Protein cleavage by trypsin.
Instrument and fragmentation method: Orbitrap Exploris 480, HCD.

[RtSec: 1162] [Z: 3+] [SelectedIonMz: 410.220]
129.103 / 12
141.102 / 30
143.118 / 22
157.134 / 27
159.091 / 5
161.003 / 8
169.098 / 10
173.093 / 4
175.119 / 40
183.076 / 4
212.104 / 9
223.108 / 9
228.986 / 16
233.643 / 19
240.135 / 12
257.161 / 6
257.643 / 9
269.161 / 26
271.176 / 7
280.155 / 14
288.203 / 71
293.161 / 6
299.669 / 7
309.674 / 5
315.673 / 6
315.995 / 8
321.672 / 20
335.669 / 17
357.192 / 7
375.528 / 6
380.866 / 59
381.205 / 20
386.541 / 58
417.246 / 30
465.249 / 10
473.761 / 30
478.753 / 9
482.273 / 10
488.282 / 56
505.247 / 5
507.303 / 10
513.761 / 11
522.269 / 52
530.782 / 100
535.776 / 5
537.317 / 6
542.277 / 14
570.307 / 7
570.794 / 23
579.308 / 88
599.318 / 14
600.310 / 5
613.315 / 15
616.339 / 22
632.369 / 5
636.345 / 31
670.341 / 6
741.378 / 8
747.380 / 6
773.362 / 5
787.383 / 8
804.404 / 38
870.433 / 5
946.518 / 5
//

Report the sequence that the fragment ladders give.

The 3+ precursor ion, m/z 410.220, has neutral mass 1227.638 Da.

y-ion series, C-terminus onward, starting at 19.018 (water plus a proton):
y1 175.119: +156.101 = R
y2 288.203: +113.084 = L/I
y3 417.246: +129.043 = E
y4 488.282: +71.036 = A
y5 616.339: +128.057 = Q
y6 747.380: +131.041 = M
y7 804.404: +57.024 = G
y8 946.518: +142.114 = K(+14.02)
Going from the last y ion to the whole peptide (MH+): 282.13 = a stretch that the mass alone does not identify

b-ion series, N-terminus onward, starting at 1.007 (a proton):
b2 169.098: +168.091 = tentatively A + P, order unknown
b(n) 482.273: +313.175 = a stretch that the mass alone does not identify
b(n) 613.315: +131.042 = M
b(n) 741.378: +128.063 = Q

The complement of y 946.518 lies 114.04 from b 169.098: N

Putting the steps together: [gap 168.091]NK(+14.02)GMQAELR. This is not a full sequence. Any L could be I.

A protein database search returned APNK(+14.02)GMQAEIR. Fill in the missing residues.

168.091 Da is AP, whose residues add up to 168.090.
Calculated mass 1227.639 Da; observed 1227.638 Da.

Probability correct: 0.90
Peak annotations: 530.782: y9 2+; 579.308: y10 2+; 288.203: y2; 386.541: y10 3+; 488.282: y4; 522.269: y9-NH3 2+; 175.119: y1; 804.404: y7; 473.761: y8 2+; 417.246: y3; 141.102: a2; 570.794: y10-NH3 2+; 616.339: y5; 613.315: b6; 599.318: y5-NH3; 542.277: int. PNK(+14.02)GM; 169.098: b2; 465.249: b5-NH3; 482.273: b5; 212.104: int. PN; 787.383: y7-NH3; 741.378: b7; 271.176: y2-NH3; 570.307: y10-H2O 2+; 299.669: y5-H2O 2+; 747.380: y6; 257.161: int. NK(+14.02); 946.518: y8